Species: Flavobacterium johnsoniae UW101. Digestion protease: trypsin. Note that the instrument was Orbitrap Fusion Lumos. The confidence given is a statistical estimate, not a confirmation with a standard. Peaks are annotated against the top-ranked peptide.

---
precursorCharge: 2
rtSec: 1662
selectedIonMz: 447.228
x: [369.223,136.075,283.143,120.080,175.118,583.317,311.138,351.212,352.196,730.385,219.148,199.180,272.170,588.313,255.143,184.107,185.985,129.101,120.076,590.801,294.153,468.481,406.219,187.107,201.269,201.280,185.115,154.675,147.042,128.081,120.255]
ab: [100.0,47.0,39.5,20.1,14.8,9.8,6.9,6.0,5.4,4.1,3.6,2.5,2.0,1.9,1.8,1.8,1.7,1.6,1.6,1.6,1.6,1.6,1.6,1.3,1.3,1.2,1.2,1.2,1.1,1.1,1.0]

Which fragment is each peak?
175.118 = y1; 272.170 = y2; 369.223 = y3; 583.317 = y5; 730.385 = y6; 311.138 = b2; 255.143 = y2-NH3; 351.212 = y3-H2O; 352.196 = y3-NH3; 283.143 = a2; 120.080 = immonium F; 136.075 = immonium Y

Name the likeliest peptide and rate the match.
  YFVDPPR - 0.99

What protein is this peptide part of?
DNA-directed RNA polymerase subunit beta (rpoB, A5FIJ3), residues 73 to 79.

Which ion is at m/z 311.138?
At m/z 311.138: b2, corresponding to the first 2 residues (YF), charge 1+.

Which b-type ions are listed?
b2.